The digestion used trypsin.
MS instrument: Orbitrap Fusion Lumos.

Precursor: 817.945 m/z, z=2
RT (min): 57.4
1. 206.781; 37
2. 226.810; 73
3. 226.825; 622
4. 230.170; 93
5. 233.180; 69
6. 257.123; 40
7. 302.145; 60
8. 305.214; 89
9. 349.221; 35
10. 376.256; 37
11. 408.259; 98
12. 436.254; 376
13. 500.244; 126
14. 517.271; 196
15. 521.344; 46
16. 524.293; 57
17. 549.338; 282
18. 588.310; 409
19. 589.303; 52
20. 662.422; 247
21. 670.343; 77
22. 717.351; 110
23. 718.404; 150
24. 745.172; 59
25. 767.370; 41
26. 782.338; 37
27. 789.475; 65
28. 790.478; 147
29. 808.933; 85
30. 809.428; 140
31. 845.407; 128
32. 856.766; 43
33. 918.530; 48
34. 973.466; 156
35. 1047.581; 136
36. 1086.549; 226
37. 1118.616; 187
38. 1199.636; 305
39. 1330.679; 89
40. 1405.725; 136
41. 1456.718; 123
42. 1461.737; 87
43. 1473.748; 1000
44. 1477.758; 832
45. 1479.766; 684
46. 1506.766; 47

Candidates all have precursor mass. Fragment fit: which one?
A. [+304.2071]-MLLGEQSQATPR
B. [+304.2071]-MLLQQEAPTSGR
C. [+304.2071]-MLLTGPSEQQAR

Choose B, [+304.2071]-MLLQQEAPTSGR.

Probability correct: 0.99
Assignments: y5 = 517.271, y6 = 588.310, y7 = 717.351, y8 = 845.407, y9 = 973.466, y10 = 1086.549, y11 = 1199.636, b1 = 436.254, b2 = 549.338, b3 = 662.422, b4 = 790.478, b5 = 918.530, b6 = 1047.581, b7 = 1118.616, y3-17 = 302.145, y5-17 = 500.244, a1 = 408.259, a2 = 521.344, precursor-18^2 = 808.933, precursor-17^2 = 809.428, QQ internal = 257.123, intact tag = 305.214